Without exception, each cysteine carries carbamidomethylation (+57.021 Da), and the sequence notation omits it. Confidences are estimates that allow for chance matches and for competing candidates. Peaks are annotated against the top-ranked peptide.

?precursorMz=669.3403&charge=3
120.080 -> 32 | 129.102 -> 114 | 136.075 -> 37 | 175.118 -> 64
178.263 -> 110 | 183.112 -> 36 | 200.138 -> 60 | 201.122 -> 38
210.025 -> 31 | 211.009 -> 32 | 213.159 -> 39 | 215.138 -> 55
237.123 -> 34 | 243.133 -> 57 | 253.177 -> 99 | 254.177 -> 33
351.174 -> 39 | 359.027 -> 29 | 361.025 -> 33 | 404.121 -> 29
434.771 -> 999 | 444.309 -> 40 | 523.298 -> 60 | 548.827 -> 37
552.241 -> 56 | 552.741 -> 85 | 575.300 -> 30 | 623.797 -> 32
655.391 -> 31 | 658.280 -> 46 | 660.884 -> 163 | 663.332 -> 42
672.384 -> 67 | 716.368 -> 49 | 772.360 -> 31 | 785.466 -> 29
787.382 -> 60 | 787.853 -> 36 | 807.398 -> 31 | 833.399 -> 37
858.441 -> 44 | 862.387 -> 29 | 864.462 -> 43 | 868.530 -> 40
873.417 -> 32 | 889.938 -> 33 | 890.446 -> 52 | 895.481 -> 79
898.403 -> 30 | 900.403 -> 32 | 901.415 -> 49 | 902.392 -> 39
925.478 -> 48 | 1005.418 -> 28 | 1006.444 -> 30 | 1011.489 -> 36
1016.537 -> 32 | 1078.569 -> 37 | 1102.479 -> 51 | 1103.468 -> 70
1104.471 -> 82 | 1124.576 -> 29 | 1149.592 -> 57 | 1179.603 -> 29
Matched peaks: 175.12 [y1 +R]; 523.30 [y4 +GKY]; 864.46 [y7 +NNL]; 1078.57 [y9 +DV]; 1149.59 [y10 +A]; 575.30 [y10 2+]; 833.40 [y14 2+]; 889.94 [y15 2+ +I]; 200.14 [a2]; 663.33 [p-H2O 3+]; 136.08 [Y immonium]; 890.45 [y15 2+ isotope]
Assignment: QVIDCQLADVNNLGKYR [0.90]
Molecular formula: C85H140N26O28S; Cleavages seen: 7 of 16; From protein: Cytosol aminopeptidase (Lap3, Q9CPY7); Organism: Mus musculus

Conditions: The sample under study is from Mus musculus. The sample: material: liver; time: adult; extract: 80S ribosome (monosome) proteins. Enzymatic digestion was performed using trypsin. MS/MS on Orbitrap Fusion Lumos, fragmentation by HCD.